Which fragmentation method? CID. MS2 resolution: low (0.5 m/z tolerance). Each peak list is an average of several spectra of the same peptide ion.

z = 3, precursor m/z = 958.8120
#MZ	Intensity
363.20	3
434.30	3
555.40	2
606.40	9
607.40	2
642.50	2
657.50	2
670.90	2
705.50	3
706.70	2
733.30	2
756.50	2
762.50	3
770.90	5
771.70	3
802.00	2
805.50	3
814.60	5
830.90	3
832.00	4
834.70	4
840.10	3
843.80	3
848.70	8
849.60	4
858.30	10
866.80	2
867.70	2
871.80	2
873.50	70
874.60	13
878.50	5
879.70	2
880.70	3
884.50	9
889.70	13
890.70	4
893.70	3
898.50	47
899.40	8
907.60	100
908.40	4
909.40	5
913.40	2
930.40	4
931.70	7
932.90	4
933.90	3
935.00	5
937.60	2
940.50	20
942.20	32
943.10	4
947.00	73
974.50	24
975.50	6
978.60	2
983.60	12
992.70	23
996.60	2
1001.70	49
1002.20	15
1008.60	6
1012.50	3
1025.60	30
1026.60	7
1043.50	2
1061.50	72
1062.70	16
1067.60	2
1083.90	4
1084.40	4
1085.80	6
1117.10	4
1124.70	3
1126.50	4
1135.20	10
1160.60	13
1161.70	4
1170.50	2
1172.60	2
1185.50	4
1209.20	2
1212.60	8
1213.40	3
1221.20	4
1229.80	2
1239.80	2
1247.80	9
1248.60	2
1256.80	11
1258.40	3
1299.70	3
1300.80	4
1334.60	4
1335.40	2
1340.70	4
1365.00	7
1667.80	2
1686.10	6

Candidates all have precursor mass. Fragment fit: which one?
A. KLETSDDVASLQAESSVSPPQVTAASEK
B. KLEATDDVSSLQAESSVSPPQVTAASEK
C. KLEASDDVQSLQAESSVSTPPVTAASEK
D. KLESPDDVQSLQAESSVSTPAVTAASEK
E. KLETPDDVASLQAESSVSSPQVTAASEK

Option: D; peptide: KLESPDDVQSLQAESSVSTPAVTAASEK. Matching b and y ions: 19 for A, 19 for B, 17 for C, 32 for D and 13 for E.

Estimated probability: 0.99
What each peak is:
y3 363.20
y4 434.30
b5 555.40
y6 606.40
y6 isotope 607.40
b12 2+ 670.90
y7 705.50
b14 2+ 770.90
b15 2+ 814.60
y17 2+ 832.00
b16 2+ 858.30
y9 873.50
y9 isotope 874.60
b8 884.50
b17-H2O 2+ 898.50
b17 2+ 907.60
b18-H2O 2+ 942.20
y10 974.50
y10 isotope 975.50
b19-H2O 2+ 992.70
b19 2+ 1001.70
b9 1012.50
y11-H2O 1043.50
y11 1061.50
y11 isotope 1062.70
b22 2+ 1135.20
y12 1160.60
y12 isotope 1161.70
y24 2+ 1209.20
b11 1212.60
b11 isotope 1213.40
b24 2+ 1221.20
y13 or b25-H2O 2+ 1247.80
b25 2+ 1256.80
y14 1334.60
y14 isotope 1335.40
b12 1340.70